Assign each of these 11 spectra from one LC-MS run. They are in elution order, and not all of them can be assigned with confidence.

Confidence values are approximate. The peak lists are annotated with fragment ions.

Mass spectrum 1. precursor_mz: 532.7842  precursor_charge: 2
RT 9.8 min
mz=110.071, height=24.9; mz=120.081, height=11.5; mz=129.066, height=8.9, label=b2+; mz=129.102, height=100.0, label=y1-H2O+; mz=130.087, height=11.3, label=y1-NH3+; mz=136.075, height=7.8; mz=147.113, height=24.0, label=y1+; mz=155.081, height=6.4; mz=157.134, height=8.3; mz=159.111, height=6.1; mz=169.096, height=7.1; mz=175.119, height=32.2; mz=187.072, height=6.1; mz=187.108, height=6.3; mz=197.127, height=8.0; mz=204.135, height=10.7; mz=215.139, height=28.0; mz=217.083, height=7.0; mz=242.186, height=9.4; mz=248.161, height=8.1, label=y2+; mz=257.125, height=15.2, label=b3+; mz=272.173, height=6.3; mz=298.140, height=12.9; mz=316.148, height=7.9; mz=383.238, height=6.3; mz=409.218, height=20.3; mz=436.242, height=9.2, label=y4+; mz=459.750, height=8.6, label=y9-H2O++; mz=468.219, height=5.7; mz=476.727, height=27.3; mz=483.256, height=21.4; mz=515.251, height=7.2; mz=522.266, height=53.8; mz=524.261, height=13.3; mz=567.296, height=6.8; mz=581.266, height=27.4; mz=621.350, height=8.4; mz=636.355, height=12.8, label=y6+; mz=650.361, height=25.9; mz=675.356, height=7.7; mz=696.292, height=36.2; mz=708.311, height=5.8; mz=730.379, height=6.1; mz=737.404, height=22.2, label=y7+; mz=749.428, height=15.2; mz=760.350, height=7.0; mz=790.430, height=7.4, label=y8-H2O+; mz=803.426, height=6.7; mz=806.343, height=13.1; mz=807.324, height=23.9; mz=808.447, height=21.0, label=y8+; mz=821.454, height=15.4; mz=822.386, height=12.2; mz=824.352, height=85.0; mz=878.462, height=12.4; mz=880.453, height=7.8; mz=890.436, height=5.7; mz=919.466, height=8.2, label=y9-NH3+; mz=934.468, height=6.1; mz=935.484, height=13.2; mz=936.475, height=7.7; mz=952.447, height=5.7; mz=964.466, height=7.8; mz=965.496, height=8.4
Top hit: GAQATLSSTTK (prob. 98%)
Formula: C43H77N13O18 | Calculated mass: 1063.5510 Da | Source protein: FLII actin remodeling protein (FLII, A0AAA9TV36) | Location: 649-659 | Protein's organism: Bos taurus | Precursor neutral mass: 1063.554 Da | Order not shown by the fragments: G1-A2, L6-S7, S8-T9

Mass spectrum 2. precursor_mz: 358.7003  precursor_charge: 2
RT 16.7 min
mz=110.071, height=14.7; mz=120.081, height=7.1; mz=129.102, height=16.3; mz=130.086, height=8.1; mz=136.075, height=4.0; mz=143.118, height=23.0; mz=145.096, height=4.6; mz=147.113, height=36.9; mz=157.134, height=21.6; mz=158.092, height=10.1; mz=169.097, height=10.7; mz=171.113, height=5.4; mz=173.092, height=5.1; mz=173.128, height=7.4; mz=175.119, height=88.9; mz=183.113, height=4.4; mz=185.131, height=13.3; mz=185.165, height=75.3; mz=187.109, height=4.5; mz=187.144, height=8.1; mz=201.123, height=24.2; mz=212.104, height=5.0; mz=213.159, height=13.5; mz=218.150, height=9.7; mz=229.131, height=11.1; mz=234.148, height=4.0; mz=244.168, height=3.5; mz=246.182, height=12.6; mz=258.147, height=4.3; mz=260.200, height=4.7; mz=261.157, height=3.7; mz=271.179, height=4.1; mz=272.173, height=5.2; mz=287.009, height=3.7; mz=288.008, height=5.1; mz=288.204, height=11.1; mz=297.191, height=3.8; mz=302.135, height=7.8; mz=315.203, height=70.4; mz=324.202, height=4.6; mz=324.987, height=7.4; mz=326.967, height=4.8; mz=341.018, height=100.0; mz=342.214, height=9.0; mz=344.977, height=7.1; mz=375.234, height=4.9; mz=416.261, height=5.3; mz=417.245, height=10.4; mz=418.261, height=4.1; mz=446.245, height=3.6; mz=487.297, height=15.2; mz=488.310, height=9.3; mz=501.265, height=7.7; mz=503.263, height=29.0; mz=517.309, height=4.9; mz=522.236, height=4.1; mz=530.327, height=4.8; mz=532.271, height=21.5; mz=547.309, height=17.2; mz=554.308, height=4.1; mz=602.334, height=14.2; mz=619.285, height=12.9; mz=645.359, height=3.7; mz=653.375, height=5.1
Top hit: unidentified
Precursor neutral mass: 715.386 Da

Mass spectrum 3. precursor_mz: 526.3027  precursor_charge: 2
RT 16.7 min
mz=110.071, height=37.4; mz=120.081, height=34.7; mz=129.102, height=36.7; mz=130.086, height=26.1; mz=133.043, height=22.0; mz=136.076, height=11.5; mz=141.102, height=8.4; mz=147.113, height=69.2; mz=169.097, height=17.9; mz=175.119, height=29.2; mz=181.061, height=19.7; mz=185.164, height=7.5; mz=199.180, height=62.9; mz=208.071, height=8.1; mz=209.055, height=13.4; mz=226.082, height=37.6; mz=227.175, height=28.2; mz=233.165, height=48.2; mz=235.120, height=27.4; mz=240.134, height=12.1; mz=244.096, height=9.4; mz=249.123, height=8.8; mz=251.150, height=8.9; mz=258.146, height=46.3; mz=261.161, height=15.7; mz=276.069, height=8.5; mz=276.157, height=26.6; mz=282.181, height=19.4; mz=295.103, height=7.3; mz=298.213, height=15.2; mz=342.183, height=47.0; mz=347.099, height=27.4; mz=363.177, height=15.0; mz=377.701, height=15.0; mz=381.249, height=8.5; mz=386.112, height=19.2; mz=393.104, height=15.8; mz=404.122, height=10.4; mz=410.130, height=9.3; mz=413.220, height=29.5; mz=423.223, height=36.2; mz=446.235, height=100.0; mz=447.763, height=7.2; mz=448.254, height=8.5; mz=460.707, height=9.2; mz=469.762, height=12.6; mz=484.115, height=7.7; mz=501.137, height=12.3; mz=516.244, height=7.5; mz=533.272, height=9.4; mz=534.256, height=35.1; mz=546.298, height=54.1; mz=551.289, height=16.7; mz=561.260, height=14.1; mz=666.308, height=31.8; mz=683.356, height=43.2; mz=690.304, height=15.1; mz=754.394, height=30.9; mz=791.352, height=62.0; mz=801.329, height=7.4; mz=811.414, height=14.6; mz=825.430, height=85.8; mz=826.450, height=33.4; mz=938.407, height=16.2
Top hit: no peptide assigned
Precursor neutral mass: 1050.591 Da

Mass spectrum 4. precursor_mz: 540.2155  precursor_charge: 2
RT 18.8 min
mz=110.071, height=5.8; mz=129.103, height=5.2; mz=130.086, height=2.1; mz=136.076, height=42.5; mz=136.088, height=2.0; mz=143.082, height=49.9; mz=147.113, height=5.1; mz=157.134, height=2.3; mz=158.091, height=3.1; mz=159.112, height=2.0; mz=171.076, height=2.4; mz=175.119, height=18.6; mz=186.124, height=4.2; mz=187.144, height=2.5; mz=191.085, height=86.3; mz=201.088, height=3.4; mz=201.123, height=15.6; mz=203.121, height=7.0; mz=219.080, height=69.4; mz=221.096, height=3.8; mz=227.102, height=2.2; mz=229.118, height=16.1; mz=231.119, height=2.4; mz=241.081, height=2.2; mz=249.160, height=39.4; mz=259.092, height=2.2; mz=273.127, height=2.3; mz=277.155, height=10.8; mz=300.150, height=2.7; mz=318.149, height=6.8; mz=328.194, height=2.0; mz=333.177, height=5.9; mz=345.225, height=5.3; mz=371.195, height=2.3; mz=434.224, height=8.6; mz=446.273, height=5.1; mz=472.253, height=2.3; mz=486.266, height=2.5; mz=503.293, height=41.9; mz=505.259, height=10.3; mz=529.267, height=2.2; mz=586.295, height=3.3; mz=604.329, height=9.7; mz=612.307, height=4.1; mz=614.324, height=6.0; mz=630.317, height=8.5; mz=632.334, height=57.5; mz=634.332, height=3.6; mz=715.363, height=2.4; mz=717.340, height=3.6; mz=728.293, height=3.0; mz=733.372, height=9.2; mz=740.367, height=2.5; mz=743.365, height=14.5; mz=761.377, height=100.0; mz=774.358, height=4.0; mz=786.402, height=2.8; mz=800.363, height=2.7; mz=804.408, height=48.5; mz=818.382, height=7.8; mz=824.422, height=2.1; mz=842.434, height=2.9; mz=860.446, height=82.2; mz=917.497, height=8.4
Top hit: unknown
Precursor neutral mass: 1078.416 Da
Part of the spectrum fits: SMVEEGTGLR, charge 2, m/z 539.76; its peaks: y1+ 175.119, b2+ 219.080, b3+ 318.149, y3+ 345.225, y4+ 446.273, y5+ 503.293, y6+ 632.334, y7+ 761.377, y8+ 860.446

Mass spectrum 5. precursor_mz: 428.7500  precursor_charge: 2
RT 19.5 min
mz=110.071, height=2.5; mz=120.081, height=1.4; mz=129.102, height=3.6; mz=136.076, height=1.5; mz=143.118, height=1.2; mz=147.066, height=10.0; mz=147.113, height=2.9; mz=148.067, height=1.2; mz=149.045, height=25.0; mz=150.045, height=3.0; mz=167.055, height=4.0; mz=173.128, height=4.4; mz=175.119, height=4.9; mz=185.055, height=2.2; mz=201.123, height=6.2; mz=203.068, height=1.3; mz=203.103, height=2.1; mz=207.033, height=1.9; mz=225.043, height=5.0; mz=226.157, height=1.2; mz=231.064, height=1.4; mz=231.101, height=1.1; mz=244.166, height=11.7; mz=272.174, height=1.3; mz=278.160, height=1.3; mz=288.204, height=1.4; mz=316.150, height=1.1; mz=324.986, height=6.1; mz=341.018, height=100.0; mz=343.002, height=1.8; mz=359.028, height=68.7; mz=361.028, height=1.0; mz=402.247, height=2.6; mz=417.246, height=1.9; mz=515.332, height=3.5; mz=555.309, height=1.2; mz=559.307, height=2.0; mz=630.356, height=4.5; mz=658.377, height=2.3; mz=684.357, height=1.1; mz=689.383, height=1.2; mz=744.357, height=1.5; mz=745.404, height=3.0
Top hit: unidentified
Precursor neutral mass: 855.485 Da

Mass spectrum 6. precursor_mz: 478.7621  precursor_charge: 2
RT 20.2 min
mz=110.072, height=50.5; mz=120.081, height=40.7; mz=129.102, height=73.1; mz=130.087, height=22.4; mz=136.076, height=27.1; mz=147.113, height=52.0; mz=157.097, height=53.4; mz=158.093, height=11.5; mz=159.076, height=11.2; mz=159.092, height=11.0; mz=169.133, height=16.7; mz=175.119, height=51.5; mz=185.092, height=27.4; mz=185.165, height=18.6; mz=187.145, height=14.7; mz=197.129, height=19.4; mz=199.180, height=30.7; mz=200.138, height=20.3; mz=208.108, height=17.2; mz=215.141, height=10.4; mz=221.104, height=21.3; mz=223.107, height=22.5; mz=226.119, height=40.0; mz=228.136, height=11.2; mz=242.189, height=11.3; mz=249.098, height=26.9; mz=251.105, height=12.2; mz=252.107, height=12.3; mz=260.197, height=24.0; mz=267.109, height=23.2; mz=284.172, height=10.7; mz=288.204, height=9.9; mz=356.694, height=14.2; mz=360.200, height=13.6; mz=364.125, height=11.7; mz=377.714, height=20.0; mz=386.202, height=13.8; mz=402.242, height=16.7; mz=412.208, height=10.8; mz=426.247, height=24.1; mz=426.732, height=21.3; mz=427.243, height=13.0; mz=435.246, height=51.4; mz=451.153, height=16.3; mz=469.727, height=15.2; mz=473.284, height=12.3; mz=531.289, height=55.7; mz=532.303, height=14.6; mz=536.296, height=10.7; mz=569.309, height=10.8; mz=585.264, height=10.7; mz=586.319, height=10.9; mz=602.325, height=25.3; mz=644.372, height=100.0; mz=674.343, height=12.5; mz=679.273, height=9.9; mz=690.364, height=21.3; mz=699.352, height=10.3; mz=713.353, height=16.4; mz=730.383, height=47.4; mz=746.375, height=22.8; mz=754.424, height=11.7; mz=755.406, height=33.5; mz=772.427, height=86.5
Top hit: no reliable match
Precursor neutral mass: 955.510 Da

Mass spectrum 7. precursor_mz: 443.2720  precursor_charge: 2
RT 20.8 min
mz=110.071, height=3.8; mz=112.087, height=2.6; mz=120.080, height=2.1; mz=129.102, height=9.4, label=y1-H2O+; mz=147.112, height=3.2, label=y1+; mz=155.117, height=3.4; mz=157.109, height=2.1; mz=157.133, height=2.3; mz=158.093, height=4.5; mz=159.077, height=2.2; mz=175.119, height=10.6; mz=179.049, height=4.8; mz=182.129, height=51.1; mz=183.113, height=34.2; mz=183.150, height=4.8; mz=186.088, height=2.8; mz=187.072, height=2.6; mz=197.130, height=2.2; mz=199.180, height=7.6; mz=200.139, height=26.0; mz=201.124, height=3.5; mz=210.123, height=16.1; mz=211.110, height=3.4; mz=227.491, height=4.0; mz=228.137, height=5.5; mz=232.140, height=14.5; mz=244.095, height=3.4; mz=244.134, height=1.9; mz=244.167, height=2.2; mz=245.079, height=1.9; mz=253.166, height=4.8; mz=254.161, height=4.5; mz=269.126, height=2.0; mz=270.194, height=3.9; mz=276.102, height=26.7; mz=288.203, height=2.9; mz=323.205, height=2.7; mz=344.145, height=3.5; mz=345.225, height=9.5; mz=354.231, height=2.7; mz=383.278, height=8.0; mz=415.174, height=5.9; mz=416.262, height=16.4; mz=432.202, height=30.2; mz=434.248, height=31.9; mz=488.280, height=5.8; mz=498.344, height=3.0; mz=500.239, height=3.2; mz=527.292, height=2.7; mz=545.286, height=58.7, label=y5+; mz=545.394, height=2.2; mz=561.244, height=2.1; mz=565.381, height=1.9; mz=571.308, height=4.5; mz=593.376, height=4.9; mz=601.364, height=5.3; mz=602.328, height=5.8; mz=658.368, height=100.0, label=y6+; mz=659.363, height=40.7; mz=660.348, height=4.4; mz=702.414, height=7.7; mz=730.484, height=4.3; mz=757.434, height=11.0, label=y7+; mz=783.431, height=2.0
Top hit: KVLVDSPK (prob. 50%) / anything else (prob. 50%)
Precursor neutral mass: 884.529 Da

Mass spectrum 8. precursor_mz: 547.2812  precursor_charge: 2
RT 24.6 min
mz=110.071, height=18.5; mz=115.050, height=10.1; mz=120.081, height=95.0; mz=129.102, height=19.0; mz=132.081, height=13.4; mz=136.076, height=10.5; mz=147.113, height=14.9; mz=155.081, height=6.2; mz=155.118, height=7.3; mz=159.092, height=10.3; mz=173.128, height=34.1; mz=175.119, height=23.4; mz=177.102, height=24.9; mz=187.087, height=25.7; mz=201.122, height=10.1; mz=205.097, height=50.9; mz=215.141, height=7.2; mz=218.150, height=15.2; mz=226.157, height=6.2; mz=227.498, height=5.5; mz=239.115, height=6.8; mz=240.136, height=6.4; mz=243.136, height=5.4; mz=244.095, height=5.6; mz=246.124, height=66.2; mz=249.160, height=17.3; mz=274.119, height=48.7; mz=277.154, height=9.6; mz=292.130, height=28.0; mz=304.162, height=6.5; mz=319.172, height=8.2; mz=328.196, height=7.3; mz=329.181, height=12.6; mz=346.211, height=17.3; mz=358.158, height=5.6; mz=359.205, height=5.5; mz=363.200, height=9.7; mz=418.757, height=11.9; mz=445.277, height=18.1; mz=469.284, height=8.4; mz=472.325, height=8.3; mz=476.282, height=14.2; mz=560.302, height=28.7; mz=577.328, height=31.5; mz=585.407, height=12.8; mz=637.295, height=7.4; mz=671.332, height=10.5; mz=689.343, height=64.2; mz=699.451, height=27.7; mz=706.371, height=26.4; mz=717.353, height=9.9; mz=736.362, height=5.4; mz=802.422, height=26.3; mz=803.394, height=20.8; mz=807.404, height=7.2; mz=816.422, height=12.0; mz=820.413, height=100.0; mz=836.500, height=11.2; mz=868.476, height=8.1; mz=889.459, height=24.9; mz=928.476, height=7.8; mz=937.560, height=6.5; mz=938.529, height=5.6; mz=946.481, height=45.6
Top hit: not identified
Precursor neutral mass: 1092.548 Da

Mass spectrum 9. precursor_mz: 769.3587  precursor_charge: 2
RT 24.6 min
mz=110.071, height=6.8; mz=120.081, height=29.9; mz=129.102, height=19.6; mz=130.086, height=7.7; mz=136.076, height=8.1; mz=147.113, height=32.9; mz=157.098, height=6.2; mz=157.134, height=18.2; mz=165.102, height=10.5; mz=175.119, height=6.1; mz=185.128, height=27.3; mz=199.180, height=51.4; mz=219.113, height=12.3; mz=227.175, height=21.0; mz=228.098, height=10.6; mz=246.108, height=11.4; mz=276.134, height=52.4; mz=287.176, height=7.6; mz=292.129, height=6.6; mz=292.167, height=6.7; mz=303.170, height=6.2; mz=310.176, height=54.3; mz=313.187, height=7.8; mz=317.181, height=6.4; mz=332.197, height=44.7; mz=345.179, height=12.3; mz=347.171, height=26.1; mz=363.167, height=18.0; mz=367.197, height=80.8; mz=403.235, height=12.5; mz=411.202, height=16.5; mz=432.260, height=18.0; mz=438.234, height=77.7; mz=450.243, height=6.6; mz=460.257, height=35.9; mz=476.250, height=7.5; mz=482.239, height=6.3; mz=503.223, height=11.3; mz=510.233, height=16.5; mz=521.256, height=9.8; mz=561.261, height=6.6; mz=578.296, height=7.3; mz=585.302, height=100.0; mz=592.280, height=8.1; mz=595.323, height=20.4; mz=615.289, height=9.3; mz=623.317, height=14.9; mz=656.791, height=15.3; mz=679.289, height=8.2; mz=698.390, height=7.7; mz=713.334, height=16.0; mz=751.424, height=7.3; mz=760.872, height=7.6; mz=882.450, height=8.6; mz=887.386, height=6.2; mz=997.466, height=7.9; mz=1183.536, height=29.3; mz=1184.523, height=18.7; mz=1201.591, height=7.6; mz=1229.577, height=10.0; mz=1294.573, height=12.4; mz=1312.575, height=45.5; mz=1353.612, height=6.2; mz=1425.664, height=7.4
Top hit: unidentified
Precursor neutral mass: 1536.703 Da

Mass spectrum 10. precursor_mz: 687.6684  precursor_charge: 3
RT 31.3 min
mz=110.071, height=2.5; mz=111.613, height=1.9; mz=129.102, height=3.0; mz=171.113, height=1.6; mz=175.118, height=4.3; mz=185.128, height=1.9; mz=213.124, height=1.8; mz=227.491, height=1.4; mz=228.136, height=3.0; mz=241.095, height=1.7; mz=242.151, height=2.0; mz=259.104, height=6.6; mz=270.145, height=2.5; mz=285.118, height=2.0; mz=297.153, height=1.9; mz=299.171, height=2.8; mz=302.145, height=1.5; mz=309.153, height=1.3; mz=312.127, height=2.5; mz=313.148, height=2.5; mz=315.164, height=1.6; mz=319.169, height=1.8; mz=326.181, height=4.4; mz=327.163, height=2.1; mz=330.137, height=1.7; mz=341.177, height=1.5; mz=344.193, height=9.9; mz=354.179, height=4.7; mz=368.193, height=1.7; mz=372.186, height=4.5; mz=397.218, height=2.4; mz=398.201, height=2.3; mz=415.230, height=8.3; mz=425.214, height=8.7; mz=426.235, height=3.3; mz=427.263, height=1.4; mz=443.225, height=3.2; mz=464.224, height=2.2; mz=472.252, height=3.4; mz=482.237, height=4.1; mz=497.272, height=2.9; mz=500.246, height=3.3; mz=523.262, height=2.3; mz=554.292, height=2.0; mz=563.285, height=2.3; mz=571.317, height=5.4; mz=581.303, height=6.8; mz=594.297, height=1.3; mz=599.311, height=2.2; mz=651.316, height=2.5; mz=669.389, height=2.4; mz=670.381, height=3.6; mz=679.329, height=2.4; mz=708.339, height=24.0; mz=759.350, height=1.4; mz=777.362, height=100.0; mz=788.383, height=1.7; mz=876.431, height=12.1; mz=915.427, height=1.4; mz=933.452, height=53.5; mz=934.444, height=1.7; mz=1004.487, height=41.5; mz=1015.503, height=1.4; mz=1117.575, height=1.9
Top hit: unassigned
Precursor neutral mass: 2059.983 Da

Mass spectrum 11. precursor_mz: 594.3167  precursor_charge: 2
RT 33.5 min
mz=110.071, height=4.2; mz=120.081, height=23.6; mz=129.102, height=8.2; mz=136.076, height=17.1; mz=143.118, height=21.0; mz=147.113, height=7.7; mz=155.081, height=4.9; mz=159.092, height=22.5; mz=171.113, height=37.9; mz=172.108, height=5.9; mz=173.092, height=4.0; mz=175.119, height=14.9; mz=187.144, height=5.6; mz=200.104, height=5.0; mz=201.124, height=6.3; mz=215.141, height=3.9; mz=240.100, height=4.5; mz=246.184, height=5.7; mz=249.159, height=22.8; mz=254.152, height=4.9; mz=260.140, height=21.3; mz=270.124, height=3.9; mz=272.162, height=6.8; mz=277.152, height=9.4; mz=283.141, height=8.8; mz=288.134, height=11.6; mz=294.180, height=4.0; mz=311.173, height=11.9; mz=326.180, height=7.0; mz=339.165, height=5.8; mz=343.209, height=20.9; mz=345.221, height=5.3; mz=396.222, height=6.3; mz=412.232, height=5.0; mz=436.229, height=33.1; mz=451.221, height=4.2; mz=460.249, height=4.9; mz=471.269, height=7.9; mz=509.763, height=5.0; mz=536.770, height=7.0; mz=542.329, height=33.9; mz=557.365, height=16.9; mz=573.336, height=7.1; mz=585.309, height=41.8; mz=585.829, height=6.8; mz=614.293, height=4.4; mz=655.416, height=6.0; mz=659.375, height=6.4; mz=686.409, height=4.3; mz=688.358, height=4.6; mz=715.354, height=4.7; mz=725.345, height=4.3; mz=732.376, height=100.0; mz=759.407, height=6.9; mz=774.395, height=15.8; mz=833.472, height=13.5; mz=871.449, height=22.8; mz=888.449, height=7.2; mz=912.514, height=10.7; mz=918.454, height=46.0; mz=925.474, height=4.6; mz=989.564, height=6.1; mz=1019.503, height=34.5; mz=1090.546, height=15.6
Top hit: not identified
Precursor neutral mass: 1186.619 Da

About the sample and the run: In terms of species, the sample is from Bos taurus. Experimental condition: strain: Holstein; material: rumen epithelium. Digestion: trypsin. Mass spectrometer Q Exactive HF, fragmentation HCD.